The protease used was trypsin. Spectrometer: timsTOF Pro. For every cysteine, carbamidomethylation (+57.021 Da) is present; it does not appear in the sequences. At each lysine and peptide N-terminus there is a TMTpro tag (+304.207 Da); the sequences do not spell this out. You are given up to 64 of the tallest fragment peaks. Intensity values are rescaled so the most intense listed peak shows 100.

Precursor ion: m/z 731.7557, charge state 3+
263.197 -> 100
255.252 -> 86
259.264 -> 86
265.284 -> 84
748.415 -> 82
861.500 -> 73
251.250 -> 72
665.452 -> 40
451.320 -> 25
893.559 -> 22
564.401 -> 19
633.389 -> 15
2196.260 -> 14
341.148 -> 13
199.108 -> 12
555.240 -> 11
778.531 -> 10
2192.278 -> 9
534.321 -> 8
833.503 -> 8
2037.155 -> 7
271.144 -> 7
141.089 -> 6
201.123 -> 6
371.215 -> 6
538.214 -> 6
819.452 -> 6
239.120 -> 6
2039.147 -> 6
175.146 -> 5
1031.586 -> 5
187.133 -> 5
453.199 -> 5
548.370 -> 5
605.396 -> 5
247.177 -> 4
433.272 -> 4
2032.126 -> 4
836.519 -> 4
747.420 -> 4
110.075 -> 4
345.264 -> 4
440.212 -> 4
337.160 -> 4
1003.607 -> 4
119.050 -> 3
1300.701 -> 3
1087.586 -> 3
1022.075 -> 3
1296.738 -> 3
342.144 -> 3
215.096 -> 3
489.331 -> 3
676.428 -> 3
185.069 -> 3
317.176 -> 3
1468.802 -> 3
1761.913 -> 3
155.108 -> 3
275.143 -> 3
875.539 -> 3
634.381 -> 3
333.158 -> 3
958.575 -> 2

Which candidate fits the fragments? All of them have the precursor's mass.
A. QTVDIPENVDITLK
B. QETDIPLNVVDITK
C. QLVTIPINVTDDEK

A
Matched b and y ions by option: 12 for A, 3 for B and 2 for C.

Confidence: very strong, 99%
Assignments:
b1 433.272
internal-PENV 440.212
y1 451.320
b2 534.321
internal-PENVD 555.240
y2 564.401
a3 605.396
b3 633.389
y3 665.452
b4 748.415
y4 778.531
a5 833.503
b5 861.500
y5-H2O 875.539
y5 893.559
b7 1087.586
b9 1300.701